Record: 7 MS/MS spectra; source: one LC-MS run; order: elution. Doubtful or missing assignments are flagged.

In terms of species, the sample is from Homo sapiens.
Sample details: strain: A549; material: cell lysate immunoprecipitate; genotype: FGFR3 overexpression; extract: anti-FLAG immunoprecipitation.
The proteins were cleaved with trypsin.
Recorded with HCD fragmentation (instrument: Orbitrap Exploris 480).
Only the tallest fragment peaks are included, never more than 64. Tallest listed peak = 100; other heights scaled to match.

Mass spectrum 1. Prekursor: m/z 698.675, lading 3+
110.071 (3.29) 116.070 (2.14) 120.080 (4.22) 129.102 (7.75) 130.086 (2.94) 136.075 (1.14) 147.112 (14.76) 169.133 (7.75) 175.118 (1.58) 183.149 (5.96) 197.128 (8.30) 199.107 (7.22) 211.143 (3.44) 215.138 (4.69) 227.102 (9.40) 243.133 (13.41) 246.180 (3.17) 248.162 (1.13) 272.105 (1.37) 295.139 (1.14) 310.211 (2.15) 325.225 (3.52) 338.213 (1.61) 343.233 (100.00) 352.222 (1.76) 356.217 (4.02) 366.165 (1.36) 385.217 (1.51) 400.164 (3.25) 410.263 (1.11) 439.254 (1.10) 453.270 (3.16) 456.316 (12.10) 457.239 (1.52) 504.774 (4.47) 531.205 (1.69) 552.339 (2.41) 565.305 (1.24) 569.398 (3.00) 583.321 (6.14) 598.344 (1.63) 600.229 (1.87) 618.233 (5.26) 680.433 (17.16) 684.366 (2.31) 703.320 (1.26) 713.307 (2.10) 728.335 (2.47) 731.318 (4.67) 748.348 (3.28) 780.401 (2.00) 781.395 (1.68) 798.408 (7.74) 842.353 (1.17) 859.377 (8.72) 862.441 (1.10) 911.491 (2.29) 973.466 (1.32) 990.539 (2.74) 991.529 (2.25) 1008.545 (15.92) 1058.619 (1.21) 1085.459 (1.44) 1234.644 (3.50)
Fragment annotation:
* 147.112 = y_1 +K
* 248.162 = y_2 +T
* 385.217 = y_3 +H
* 583.321 = y_5 +PT
* 684.366 = y_6 +T
* 798.408 = y_7 +N
* 911.491 = y_8 +I
* 1008.545 = y_9 +P
* 504.774 = y_9(2+)
* 1234.644 = y_11 +PE
* 531.205 = b_4
* 618.233 = b_5 +S
* 731.318 = b_6 +L
* 859.377 = b_7 +Q
* 1085.459 = b_9 +PE
* 129.102 = y_1-H2O
* 130.086 = y_1-NH3
* 116.070 = y_2-NH3(2+)
* 565.305 = y_5-H2O
* 780.401 = y_7-H2O
* 990.539 = y_9-H2O
* 991.529 = y_9-NH3
* 600.229 = b_5-H2O
* 713.307 = b_6-H2O
* 842.353 = b_7-NH3
* 703.320 = a_6
* 400.164 = internal-PC[+71.0371]Q
* 457.239 = internal-QSLQ
* 728.335 = internal-PC[+71.0371]QSLQ
* 110.071 = imm(H)
First choice: MPC[+71.0371]QSLQPEPINTPTHTK isolated at M+1 (prob. 90%)

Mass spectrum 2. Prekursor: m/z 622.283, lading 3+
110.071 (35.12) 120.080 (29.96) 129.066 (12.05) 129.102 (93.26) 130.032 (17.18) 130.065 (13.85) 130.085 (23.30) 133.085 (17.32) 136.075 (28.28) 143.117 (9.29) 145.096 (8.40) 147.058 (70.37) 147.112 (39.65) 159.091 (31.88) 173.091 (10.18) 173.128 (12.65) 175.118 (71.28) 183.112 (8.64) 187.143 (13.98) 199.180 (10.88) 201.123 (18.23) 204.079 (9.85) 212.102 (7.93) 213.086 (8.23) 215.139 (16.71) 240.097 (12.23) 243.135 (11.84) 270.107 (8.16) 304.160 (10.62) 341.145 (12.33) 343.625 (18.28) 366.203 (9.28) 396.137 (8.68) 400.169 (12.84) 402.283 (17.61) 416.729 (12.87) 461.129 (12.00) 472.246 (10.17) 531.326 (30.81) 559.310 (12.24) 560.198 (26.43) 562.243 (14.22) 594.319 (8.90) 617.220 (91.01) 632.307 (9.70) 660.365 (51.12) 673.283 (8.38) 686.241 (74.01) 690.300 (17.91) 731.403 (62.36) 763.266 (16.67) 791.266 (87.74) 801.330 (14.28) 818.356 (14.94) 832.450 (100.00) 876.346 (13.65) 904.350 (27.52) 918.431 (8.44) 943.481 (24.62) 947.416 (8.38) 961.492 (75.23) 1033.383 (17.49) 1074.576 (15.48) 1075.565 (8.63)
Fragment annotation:
* 175.118 = y_1 +R
* 402.283 = y_3 +VK
* 531.326 = y_4 +E
* 660.365 = y_5 +E
* 731.403 = y_6 +A
* 366.203 = y_6(2+)
* 832.450 = y_7 +T
* 416.729 = y_7(2+)
* 961.492 = y_8 +E
* 1074.576 = y_9 +L
* 461.129 = b_4
* 560.198 = b_5 +V
* 617.220 = b_6 +G
* 791.266 = b_7 +C[+71.0371]
* 904.350 = b_8 +L
* 943.481 = y_8-H2O
* 472.246 = y_8-H2O(2+)
* 213.086 = b_2-CH4SO
* 145.096 = internal-TA-CO
* 173.091 = internal-TA
* 215.139 = internal-LE-CO
* 243.135 = internal-LE
* 341.145 = internal-DS[-18.0106]VG
First choice: M[+15.9949]EDS[-18.0106]VGC[+71.0371]LETAEEVKR (prob. 15%); or M[+15.9949]ED[-18.0106]SVGC[+71.0371]LETAEEVKR (prob. 15%); or M[+15.9949]E[-18.0106]DSVGC[+71.0371]LETAEEVKR (prob. 10%)

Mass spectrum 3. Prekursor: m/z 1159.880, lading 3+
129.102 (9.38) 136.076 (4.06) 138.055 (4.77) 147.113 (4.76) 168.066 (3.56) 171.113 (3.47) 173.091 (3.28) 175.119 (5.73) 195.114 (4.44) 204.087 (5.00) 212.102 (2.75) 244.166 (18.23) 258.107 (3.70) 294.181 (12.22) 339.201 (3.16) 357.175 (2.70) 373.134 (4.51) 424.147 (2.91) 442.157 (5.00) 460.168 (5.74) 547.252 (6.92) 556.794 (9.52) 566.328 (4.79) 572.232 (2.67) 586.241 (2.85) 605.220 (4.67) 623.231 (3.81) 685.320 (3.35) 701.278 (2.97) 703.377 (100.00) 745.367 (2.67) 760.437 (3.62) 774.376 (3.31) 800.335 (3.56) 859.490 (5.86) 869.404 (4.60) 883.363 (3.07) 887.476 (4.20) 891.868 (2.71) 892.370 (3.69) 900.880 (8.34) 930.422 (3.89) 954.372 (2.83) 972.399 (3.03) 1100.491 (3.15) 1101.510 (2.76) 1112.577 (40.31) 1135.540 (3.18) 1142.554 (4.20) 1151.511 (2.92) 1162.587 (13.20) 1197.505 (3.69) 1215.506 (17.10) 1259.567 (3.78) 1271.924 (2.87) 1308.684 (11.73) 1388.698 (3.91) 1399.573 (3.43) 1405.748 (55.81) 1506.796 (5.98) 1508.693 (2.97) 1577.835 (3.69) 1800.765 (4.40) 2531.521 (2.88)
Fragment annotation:
* 147.113 = y_1 +K
* 244.166 = y_2 +P
* 547.252 = y_4 +C[+71.0371]E
* 774.376 = y_6 +QV
* 887.476 = y_7 +L
* 1112.577 = y_9 +PQ
* 556.794 = y_9(2+)
* 1308.684 = y_11 +PV
* 1405.748 = y_12 +P
* 703.377 = y_12(2+)
* 1506.796 = y_13 +T
* 1577.835 = y_14 +A
* 1100.491 = b_10
* 1215.506 = b_11 +D
* 1399.573 = b_13 +PS
* 1800.765 = b_17
* 900.880 = b_17(2+)
* 129.102 = y_1-H2O
* 1388.698 = y_12-NH3
* 373.134 = b_4-H2O
* 460.168 = b_5-H2O
* 623.231 = b_6-H2O
* 954.372 = b_9-H2O
* 1197.505 = b_11-H2O
* 891.868 = b_17-H2O(2+)
* 892.370 = b_17-NH3(2+)
* 171.113 = internal-VA
* 173.091 = internal-AT
* 195.114 = internal-PP
* 258.107 = internal-QE
* 294.181 = internal-PPV
* 339.201 = internal-PQL
* 357.175 = internal-QEV
* 566.328 = internal-PQLQV
* 136.076 = imm(Y)
First choice: DSSTSYTETKDPSSGQEVATPPVPQLQVC[+71.0371]EPK isolated at M+1 (prob. 90%)

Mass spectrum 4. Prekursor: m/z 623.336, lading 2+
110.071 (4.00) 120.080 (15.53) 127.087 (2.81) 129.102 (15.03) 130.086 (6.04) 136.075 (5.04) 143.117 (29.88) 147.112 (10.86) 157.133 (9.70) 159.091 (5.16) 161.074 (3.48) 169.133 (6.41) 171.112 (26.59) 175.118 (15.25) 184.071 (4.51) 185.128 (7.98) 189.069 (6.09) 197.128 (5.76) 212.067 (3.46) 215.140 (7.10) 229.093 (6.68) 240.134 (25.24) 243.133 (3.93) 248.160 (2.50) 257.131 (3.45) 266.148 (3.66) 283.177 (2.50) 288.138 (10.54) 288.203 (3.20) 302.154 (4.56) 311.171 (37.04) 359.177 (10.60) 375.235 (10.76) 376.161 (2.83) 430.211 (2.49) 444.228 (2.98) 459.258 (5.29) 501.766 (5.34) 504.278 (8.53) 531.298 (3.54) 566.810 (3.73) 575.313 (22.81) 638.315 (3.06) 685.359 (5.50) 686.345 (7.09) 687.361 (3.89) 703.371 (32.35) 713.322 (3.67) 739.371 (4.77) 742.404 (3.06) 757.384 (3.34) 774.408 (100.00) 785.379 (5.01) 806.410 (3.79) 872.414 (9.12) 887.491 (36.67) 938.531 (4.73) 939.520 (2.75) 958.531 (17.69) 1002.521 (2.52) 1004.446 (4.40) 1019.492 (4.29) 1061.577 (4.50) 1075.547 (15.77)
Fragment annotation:
* 175.118 = y_1 +R
* 288.203 = y_2 +L
* 375.235 = y_3 +S
* 504.278 = y_4 +E
* 575.313 = y_5 +A
* 703.371 = y_6 +Q
* 774.408 = y_7 +A
* 887.491 = y_8 +I
* 958.531 = y_9 +A
* 288.138 = b_2 +LC[+71.0371]
* 359.177 = b_3 +A
* 685.359 = y_6-H2O
* 686.345 = y_6-NH3
* 757.384 = y_7-NH3
* 157.133 = internal-AI-CO
* 185.128 = internal-AI
* 430.211 = internal-C[+71.0371]AIA
First choice: LC[+71.0371]AIAQAESLR (prob. 90%)

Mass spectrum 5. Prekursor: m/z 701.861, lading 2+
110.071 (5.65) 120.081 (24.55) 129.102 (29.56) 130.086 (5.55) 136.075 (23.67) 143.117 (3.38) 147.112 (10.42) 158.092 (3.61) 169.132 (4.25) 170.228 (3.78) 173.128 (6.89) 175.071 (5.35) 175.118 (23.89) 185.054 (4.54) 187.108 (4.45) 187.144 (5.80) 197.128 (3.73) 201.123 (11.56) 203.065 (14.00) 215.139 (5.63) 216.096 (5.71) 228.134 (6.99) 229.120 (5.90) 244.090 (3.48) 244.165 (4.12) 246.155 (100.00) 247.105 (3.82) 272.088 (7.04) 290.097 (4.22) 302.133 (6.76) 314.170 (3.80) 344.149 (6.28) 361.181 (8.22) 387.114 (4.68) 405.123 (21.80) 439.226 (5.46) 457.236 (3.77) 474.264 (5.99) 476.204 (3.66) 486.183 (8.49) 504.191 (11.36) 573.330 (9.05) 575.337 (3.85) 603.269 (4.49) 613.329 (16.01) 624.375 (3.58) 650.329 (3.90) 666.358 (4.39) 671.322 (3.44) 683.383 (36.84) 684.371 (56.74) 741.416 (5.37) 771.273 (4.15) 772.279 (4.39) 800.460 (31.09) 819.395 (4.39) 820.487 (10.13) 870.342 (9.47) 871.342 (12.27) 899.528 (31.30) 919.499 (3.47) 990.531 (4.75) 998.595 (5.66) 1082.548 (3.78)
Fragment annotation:
* 175.118 = y_1 +R
* 246.155 = y_2 +A
* 361.181 = y_3 +D
* 474.264 = y_4 +L
* 573.330 = y_5 +V
* 800.460 = y_7 +VQ
* 899.528 = y_8 +V
* 998.595 = y_9 +V
* 203.065 = b_2 +DS
* 290.097 = b_3 +S
* 405.123 = b_4 +D
* 504.191 = b_5 +V
* 158.092 = y_1-NH3
* 457.236 = y_4-NH3
* 683.383 = y_6-H2O
* 684.371 = y_6-NH3
* 185.054 = b_2-H2O
* 272.088 = b_3-H2O
* 387.114 = b_4-H2O
* 486.183 = b_5-H2O
* 175.071 = a_2
* 228.134 = internal-VQ
* 302.133 = internal-SDV
* 314.170 = internal-DVV
First choice: DSSDVVVQVLDAR (prob. 99%)

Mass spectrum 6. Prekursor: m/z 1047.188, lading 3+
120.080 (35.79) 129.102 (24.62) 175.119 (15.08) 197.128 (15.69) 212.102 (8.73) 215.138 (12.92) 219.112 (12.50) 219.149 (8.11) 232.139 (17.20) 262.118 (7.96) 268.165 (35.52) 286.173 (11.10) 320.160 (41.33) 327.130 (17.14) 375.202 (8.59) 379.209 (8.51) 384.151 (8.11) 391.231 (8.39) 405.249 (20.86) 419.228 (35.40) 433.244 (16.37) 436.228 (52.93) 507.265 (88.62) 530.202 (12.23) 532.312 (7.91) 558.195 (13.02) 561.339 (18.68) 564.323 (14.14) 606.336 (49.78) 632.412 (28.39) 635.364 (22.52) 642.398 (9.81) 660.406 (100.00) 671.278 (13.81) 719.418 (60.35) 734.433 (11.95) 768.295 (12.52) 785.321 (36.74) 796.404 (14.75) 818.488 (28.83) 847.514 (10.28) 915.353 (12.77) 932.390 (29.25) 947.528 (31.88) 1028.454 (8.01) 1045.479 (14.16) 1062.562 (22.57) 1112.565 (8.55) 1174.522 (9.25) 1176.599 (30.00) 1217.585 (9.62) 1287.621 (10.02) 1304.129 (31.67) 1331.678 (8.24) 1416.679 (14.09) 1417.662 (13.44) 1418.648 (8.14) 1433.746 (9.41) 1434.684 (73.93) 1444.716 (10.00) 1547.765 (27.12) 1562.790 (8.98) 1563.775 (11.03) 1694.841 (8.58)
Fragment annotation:
* 175.119 = y_1 +R
* 232.139 = y_2 +G
* 379.209 = y_3 +F
* 436.228 = y_4 +G
* 507.265 = y_5 +A
* 606.336 = y_6 +V
* 719.418 = y_7 +L
* 818.488 = y_8 +V
* 947.528 = y_9 +E
* 1062.562 = y_10 +D
* 1176.599 = y_11 +N
* 1434.684 = y_13 +EE
* 1547.765 = y_14 +I
* 1694.841 = y_15 +F
* 561.339 = b_5
* 660.406 = b_6 +V
* 1217.585 = b_11
* 1444.716 = b_13 +LN
* 796.404 = b_14(2+) +F
* 1287.621 = y_12-H2O
* 1416.679 = y_13-H2O
* 1417.662 = y_13-NH3
* 642.398 = b_6-H2O
* 632.412 = a_6
* 197.128 = internal-VP
* 212.102 = internal-PN
* 215.138 = internal-IT
* 219.112 = internal-AF
* 262.118 = internal-NF
* 320.160 = internal-TAF
* 327.130 = internal-PND
* 375.202 = internal-LNF
* 384.151 = internal-PNDG
* 419.228 = internal-TAFV
* 433.244 = internal-ITAF
* 558.195 = internal-PNDGC[+71.0371]
* 671.278 = internal-PNDGC[+71.0371]L
* 120.080 = imm(F)
First choice: KITAFVPNDGC[+71.0371]LNFIEENDEVLVAGFGR isolated at M+1 (prob. 90%)

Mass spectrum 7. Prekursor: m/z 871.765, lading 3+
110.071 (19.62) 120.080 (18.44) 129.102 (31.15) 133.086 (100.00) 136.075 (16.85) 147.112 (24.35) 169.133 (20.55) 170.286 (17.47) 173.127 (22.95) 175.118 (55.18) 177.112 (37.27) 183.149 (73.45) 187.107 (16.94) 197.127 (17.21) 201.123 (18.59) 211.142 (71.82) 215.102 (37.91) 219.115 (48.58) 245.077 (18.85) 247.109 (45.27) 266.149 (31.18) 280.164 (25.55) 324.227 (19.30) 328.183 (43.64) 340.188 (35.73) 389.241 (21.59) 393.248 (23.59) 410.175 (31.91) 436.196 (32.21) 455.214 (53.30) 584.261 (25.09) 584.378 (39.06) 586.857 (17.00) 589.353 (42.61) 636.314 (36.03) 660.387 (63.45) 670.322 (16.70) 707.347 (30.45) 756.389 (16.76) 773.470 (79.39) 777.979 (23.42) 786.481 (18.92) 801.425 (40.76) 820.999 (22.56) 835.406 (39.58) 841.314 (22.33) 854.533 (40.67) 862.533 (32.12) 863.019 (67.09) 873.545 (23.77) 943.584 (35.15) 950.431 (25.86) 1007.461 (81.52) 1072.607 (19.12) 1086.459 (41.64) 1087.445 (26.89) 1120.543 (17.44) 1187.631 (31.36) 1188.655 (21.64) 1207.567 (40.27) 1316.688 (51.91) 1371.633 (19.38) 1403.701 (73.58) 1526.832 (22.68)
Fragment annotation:
* 147.112 = y_1 +K
* 389.241 = y_3 +LE
* 589.353 = y_5 +SL
* 660.387 = y_6 +A
* 773.470 = y_7 +I
* 943.584 = y_9 +AV
* 1072.607 = y_10 +E
* 1187.631 = y_11 +D
* 1316.688 = y_12 +E
* 1526.832 = y_14 +PI
* 247.109 = b_2 +M[+15.9949]V
* 410.175 = b_3 +Y
* 1086.459 = b_9
* 129.102 = y_1-H2O
* 854.533 = y_8-H2O
* 841.314 = b_7-H2O
* 219.115 = a_2
* 340.188 = internal-PIE
* 455.214 = internal-PIED
* 136.075 = imm(Y)
First choice: M[+15.9949]VYSTC[+71.0371]SLNPIEDEAVIASLLEK isolated at M+1 (prob. 90%)